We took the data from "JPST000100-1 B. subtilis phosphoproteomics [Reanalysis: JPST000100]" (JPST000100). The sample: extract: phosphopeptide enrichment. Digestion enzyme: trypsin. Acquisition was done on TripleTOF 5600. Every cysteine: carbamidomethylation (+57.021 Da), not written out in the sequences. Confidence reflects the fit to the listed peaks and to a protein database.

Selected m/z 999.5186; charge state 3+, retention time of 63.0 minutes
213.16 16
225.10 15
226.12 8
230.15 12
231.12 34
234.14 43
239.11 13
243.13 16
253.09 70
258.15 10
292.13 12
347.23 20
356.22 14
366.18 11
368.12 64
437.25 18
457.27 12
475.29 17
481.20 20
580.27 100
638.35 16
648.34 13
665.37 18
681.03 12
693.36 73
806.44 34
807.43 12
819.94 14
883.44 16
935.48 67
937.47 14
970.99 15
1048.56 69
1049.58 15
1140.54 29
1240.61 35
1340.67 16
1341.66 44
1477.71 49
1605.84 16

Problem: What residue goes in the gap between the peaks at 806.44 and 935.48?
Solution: The distance between the peaks is 129.04, which fits the residue mass of glutamate (E), 129.04.

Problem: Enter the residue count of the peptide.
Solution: Residue count: 25.

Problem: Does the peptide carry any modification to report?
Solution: No.

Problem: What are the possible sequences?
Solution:
* LVDHDIIEILETKHTVEQNMYQLSK 99%

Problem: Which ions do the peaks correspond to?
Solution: {"y(2) +SK": 234.14, "y(3) +L": 347.23, "y(4) +Q": 475.29, "y(5) +Y": 638.35, "y(7) +NM": 883.44, "y(9) +EQ": 1140.54, "y(11) +TV": 1340.67, "y(12) +H": 1477.71, "b(2) +LV": 213.16, "b(5) +DHD": 580.27, "b(6) +I": 693.36, "b(7) +I": 806.44, "b(8) +E": 935.48, "b(9) +I": 1048.56, "y(4)-H2O": 457.27, "b(14)-H2O 2+": 819.94, "int DH-CO": 225.10, "int TK": 230.15, "int HT": 239.11, "int IE": 243.13, "int DH": 253.09, "int YQ": 292.13, "int IIE": 356.22, "int HDI": 366.18, "int DHD": 368.12, "int DHDI": 481.20}

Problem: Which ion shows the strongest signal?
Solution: Peak m/z 580.27 -> b(5): the first 5 residues (LVDHD), charge 1+.

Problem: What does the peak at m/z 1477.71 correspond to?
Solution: The peak at m/z 1477.71 is the ion y(12), which here means the last 12 residues (HTVEQNMYQLSK), charge 1+.

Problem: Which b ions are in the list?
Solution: b2, b5, b6, b7, b8 and b9.

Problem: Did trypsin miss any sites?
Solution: 1 left uncut: after K13.